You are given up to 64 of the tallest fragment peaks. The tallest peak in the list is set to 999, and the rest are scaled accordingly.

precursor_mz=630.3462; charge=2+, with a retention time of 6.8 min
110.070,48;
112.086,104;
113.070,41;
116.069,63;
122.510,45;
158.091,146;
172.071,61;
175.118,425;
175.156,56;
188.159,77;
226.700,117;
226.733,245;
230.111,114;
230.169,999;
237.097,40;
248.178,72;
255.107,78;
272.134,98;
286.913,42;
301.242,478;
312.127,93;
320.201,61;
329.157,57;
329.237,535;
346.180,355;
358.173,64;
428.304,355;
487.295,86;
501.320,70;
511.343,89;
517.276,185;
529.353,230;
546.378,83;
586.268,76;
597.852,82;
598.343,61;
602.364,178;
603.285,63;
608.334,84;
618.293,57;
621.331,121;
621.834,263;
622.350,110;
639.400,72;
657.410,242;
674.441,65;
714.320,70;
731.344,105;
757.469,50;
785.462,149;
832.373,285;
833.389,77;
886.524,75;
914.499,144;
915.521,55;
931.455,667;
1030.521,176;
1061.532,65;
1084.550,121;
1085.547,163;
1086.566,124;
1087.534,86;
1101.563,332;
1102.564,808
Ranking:
- (tmt)-VVTQQEGNR - firm
Modified residues: a TMT 6/10/11-plex tag on the N-terminus
Precursor error: -4.3 ppm
Share of listed intensity explained: 62%
Bonds covered: 7 of 8
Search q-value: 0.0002
Measured neutral mass: 1258.678 Da
Marked peaks:
110.070,48 = ?;
112.086,104 = Imm-R-NH3;
113.070,41 = ?;
116.069,63 = ?;
122.510,45 = ?;
158.091,146 = y1-NH3;
172.071,61 = internal-GN;
175.118,425 = y1;
175.156,56 = ?;
188.159,77 = ?;
226.700,117 = ?;
226.733,245 = ?;
230.111,114 = internal-TQ;
230.169,999 = whole tag;
237.097,40 = ?;
248.178,72 = ?;
255.107,78 = ?;
272.134,98 = y2-NH3;
286.913,42 = ?;
301.242,478 = a1;
312.127,93 = ?;
320.201,61 = ?;
329.157,57 = y3-NH3;
329.237,535 = b1;
346.180,355 = y3;
358.173,64 = internal-TQQ;
428.304,355 = b2;
487.295,86 = ?;
501.320,70 = ?;
511.343,89 = b3-H2O;
517.276,185 = ?;
529.353,230 = b3;
546.378,83 = ?;
586.268,76 = y5-NH3;
597.852,82 = ?;
598.343,61 = ?;
602.364,178 = ?;
603.285,63 = y5;
608.334,84 = ?;
618.293,57 = ?;
621.331,121 = p-H2O 2+;
621.834,263 = p-NH3 2+;
622.350,110 = ?;
639.400,72 = b4-H2O;
657.410,242 = b4;
674.441,65 = ?;
714.320,70 = y6-NH3;
731.344,105 = y6;
757.469,50 = a5;
785.462,149 = b5;
832.373,285 = y7;
833.389,77 = y7 isotope;
886.524,75 = a6;
914.499,144 = b6;
915.521,55 = ?;
931.455,667 = y8;
1030.521,176 = ?;
1061.532,65 = ?;
1084.550,121 = ?;
1085.547,163 = ?;
1086.566,124 = ?;
1087.534,86 = ?;
1101.563,332 = ?;
1102.564,808 = ?

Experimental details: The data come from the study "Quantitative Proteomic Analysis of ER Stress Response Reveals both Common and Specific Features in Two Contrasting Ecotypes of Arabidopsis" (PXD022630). The specimen is from Arabidopsis thaliana. The sample: material: whole seedlings. The digest was prepared with trypsin. Instrument: Q Exactive, HCD.